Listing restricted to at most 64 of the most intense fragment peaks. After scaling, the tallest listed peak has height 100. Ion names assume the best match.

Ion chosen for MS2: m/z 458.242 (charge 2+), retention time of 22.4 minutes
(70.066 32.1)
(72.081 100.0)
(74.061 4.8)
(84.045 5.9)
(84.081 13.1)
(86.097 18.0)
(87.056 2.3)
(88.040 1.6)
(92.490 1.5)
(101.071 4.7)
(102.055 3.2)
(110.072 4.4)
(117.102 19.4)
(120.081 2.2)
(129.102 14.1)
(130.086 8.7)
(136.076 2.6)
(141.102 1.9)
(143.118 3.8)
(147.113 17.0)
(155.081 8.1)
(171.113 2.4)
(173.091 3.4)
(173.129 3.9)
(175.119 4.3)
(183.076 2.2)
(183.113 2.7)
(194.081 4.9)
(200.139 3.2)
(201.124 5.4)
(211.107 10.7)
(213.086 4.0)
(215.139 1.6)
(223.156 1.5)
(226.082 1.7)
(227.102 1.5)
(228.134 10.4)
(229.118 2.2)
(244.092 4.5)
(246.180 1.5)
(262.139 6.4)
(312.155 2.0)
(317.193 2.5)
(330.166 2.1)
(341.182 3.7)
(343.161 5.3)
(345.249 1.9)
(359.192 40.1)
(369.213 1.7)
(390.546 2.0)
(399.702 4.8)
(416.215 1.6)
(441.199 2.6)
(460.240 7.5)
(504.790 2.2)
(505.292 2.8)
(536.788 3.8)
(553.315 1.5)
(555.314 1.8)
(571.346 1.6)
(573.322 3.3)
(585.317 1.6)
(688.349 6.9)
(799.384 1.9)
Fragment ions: {"147.11": "y1 +K", "262.14": "y2 +D", "359.19": "y3 +P", "460.24": "y4 +T", "573.32": "y5 +L", "688.35": "y6 +D", "228.13": "b2 +VQ", "343.16": "b3 +D", "129.10": "y1-H2O", "130.09": "y1-NH3", "341.18": "y3-H2O", "555.31": "y5-H2O", "799.38": "y7-NH3", "399.70": "y7-H2O²⁺", "211.11": "b2-NH3", "200.14": "a2", "201.12": "int DL-CO", "213.09": "int PD", "215.14": "int LT", "229.12": "int DL", "244.09": "int QD", "312.16": "int DLT-H2O", "330.17": "int DLT", "70.07": "P immonium", "72.08": "V immonium", "74.06": "T immonium", "84.05": "Q-NH3 immonium", "84.08": "K-NH3 immonium", "86.10": "L/I immonium", "88.04": "D immonium", "101.07": "Q immonium"}
Candidates:
* VQDLTPDK (99%)
Elemental formula: C39H66N10O15; Share of listed intensity explained: 77%; Cleavages seen: 6 of 7; Organism: Sparus aurata; Neutral mass: 914.469 Da; Stretches of unproven order: V1-Q2

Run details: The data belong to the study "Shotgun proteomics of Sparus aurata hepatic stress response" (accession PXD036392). Biological source: Sparus aurata. Experimental condition: material: liver; trial: net handling; time: 45 days. The protein sample was treated with trypsin for digestion. Spectra from Q Exactive.